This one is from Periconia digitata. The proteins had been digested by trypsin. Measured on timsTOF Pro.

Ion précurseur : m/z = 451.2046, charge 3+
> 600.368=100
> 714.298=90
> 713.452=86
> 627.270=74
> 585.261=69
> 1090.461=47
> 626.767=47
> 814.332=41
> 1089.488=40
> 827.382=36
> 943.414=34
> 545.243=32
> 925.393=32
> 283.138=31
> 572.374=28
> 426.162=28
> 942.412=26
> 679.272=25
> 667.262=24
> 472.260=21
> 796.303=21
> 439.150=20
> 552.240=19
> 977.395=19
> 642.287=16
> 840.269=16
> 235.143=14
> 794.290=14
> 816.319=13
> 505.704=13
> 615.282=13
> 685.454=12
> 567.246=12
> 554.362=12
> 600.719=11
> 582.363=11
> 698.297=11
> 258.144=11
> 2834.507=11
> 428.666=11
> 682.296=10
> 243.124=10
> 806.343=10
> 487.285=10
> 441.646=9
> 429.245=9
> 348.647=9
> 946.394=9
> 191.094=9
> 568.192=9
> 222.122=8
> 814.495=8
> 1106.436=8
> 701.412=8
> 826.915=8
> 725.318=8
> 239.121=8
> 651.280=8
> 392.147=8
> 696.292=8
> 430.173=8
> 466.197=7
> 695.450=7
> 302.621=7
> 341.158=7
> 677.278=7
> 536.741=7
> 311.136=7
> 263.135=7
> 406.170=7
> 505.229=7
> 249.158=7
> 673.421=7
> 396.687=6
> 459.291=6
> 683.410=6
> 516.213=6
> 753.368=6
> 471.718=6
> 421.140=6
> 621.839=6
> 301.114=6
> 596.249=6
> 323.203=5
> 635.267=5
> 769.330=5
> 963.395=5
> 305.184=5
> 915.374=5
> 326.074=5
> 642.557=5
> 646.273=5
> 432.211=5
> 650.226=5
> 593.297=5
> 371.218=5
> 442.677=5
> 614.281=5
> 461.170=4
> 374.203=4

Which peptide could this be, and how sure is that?
VYFDIEHGDEK 99%

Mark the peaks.
* 714.298 = y6
* 585.261 = y5
* 626.767 = y10++
* 1089.488 = y9
* 827.382 = y7
* 943.414 = b8-H2O
* 545.243 = y9++
* 925.393 = y8-NH3
* 426.162 = int. YFD
* 942.412 = y8
* 235.143 = a2
* 567.246 = y5-H2O
* 258.144 = y2-H2O
* 348.647 = y6-H2O++
* 696.292 = y6-H2O
* 536.741 = y9-NH3++
* 263.135 = b2
* 505.229 = int. FDIE
* 471.718 = y8++